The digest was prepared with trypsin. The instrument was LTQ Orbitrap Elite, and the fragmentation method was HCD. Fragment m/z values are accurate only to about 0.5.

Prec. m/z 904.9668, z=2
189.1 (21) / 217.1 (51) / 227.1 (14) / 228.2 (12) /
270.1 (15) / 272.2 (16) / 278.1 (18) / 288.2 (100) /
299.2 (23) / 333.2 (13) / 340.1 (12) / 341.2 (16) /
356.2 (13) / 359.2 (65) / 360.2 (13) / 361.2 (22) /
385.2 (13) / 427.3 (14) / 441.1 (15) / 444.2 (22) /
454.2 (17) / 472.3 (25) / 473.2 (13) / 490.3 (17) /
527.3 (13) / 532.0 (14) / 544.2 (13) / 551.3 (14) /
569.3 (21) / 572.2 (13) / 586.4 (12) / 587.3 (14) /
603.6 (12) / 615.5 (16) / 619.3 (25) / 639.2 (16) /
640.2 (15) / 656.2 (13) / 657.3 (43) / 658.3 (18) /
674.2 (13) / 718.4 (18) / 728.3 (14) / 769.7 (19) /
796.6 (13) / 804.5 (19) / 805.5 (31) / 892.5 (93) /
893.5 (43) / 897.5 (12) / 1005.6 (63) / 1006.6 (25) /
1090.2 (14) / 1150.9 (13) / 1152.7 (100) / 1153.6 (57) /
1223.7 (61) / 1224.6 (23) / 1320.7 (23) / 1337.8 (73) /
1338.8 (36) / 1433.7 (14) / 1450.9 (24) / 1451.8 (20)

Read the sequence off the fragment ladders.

For the precursor at m/z 904.9668 in charge state 2+, the neutral mass is 1807.919 Da.

y ladder as read from the C-terminus, with water plus a proton (19.018) as the base:
y 361.2: +342.2 = possibly R + W
y 490.3: +129.1 = E
y 619.3: +129.0 = E
y 718.4: +99.1 = V
y 805.5: +87.1 = S
y 892.5: +87.0 = S
y 1005.6: +113.1 = L/I
y 1152.7: +147.1 = F
y 1223.7: +71.0 = A
y 1337.8: +114.1 = N
y 1450.9: +113.1 = L/I
From the last y ion to the intact peptide (MH+): 358.0 = an unassigned stretch

b series (read from the N-terminus; start 1.007, a proton):
b2 217.1: +216.1 = possibly C + L/I, or D + T, or E + S
b3 288.2: +71.1 = A
b4 359.2: +71.0 = A
b5 472.3: +113.1 = L/I
b6 586.4: +114.1 = N
b7 657.3: +70.9 = A
b8 804.5: +147.2 = F

The steps fix [216.1]AALNAFLSSVEE[342.2], where a mass stands for residues that they leave open. L stands for leucine or isoleucine, which have the same mass.

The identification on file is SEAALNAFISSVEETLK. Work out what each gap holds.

216.1 = SE (calculated 216.075)
342.2 = TLK (calculated 342.227)
Whole peptide: calculated 1807.920 Da, measured 1807.919.

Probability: 0.99
Annotation: 1152.7 = y10, 288.2 = b3, 892.5 = y8, 1337.8 = y12, 359.2 = b4, 1005.6 = y9, 1223.7 = y11, 1153.6 = y10 isotope, 217.1 = b2, 657.3 = b7, 893.5 = y8 isotope, 1338.8 = y12 isotope, 805.5 = y7, 1006.6 = y9 isotope, 619.3 = y5, 472.3 = b5, 1450.9 = y13, 1224.6 = y11 isotope, 1320.7 = y12-NH3, 361.2 = y3, 444.2 = a5, 569.3 = b6-NH3, 189.1 = a2, 1451.8 = y13 isotope, 804.5 = b8, 658.3 = b7 isotope, 718.4 = y6, 454.2 = b5-H2O, 490.3 = y4, 341.2 = b4-H2O, 270.1 = b3-H2O, 360.2 = b4 isotope, 586.4 = b6